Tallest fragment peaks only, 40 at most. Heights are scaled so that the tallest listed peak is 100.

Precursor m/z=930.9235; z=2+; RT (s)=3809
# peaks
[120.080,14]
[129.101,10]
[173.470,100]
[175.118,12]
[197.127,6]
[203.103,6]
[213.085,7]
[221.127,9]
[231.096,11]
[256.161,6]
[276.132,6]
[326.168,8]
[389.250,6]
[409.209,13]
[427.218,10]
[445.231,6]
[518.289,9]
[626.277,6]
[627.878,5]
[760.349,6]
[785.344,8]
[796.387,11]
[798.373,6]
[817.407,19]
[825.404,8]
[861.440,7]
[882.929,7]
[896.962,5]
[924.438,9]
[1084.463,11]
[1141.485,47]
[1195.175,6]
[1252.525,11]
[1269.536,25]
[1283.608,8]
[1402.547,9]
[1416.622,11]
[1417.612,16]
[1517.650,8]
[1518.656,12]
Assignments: y_1 +R at 175.118 | y_3 +TI at 389.250 | y_4 +E at 518.289 | y_6 +YD at 796.387 | y_7 +Q at 924.438 | y_8 +C(+57.02) at 1084.463 | y_9 +G at 1141.485 | y_10 +Q at 1269.536 | y_11 +F at 1416.622 | y_12 +T at 1517.650 | b_2 +ET at 231.096 | b_4 +IT at 445.231 | y_10-NH3 at 1252.525 | y_10-H2O 2+ at 626.277 | b_2-H2O at 213.085 | b_3-H2O at 326.168 | b_4-H2O at 427.218 | b_7-NH3 at 760.349 | a_2 at 203.103 | int(FQ) at 276.132 | immonium F at 120.080 | y_12 isotope at 1518.656
Putative IDs:
* ETITFQGC(+57.02)QYDETIR (prob. 99%)
Modified residues: carbamidomethylation on C8 | Molecular formula: C79H121N21O29S | Mass error: -1.9 ppm | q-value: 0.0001 | Measured neutral mass: 1859.832 Da

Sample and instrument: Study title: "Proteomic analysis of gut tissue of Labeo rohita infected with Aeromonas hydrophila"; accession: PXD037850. Source species: Labeo rohita. Recorded for this sample: material: intestine tissue; treatment: vehicle (PBS injection); time: 48 hours post infection. Protease used: trypsin. Setup: Orbitrap Fusion, HCD.